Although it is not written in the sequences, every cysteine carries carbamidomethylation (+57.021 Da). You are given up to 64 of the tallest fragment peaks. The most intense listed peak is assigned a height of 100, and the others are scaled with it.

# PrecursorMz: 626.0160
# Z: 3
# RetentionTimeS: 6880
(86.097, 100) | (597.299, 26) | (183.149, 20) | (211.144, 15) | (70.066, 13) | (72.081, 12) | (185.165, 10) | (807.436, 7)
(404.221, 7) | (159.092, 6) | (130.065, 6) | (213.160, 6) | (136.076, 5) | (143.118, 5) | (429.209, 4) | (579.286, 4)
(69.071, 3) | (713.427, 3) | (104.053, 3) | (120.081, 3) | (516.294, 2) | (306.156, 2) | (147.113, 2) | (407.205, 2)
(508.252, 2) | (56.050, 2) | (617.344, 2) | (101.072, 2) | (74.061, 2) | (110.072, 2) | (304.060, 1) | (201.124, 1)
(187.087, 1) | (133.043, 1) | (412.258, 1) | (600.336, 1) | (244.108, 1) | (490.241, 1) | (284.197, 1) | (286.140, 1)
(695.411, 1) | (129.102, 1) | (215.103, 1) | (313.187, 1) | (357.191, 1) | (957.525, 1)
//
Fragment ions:
70.066,imm. P
72.081,imm. V
74.061,imm. T
86.097,imm. L/I
101.072,imm. Q
110.072,imm. H
159.092,imm. W
183.149,internal IP-CO
185.165,a2
211.144,internal IP
213.160,b2
244.108,internal WG
284.197,b3
306.156,internal PAH
313.187,internal IAQ
357.191,internal LWG
404.221,y8++
407.205,internal PAHT
412.258,b4
429.209,y4
508.252,internal PAHTT
516.294,internal PIPAH
579.286,y6-H2O
597.299,y6
600.336,b6
617.344,internal PIPAHT
695.411,b7-H2O
807.436,y8
Rank 1: VIAQSTLWGIPIPAHTTA
Match probability: 0.90
Modified residues: none
Formula: C87H138N22O24
Source protein: 6-phosphogluconate dehydrogenase, decarboxylating (CNAG_07561, J9VI11)
Location: 410-427
Taxon: Cryptococcus neoformans
Peptide ends: one end was not made by the enzyme

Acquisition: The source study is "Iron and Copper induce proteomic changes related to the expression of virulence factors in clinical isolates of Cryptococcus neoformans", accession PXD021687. The sample comes from Cryptococcus neoformans VNI. Recorded for this sample: strain: clinical isolate 2807 (VNI); material: cytoplasmic protein extract of yeast cells; medium: minimal medium. Proteins were proteolysed with trypsin. Spectra from Q Exactive HF.